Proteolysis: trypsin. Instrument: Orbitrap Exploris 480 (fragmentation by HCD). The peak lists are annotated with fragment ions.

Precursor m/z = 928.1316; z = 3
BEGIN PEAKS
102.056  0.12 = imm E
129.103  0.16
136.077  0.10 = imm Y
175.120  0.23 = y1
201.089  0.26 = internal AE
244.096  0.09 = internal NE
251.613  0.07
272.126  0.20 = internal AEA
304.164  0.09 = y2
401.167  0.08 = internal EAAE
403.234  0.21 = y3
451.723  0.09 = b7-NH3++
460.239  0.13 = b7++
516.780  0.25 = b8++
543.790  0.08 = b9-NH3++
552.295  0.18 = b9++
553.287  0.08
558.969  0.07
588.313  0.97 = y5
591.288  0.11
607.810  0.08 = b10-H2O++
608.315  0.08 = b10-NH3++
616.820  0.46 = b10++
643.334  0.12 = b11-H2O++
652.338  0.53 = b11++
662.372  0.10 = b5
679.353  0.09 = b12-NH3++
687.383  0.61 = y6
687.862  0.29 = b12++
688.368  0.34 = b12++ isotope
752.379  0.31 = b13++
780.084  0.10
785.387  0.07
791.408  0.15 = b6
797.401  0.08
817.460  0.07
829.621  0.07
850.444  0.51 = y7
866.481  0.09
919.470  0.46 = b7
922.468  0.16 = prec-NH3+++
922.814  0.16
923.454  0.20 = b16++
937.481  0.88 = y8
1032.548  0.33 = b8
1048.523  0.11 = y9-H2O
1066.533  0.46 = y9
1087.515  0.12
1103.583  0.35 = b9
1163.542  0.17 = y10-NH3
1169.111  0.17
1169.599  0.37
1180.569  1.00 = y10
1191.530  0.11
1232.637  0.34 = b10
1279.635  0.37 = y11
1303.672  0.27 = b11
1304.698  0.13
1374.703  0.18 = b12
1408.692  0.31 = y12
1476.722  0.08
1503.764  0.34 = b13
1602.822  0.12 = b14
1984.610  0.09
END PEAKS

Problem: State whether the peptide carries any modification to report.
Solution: No modification to report.

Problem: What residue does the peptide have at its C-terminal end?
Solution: That is arginine (R).

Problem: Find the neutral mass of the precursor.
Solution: It comes to 2781.373 Da, via (m/z − 1.00728) × 3.

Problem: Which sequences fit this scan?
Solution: YRLTQEQLAEAAEVNESYVGQVER (confidence 0.99)

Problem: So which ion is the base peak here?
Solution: The peak at m/z 1180.569 belongs to y10, i.e. the last 10 residues (NESYVGQVER), charge 1+.

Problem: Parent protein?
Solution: Cro/C1-type HTH domain profile (DEACI_1313, A0A8S0X4A4), residues 19 to 42.

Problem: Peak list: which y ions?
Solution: y1, y2, y3, y5, y6, y7, y8, y9, y10, y11 and y12.

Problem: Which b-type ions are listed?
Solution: b5, b6, b7, b8, b9, b10, b11, b12, b13, b14 and b16.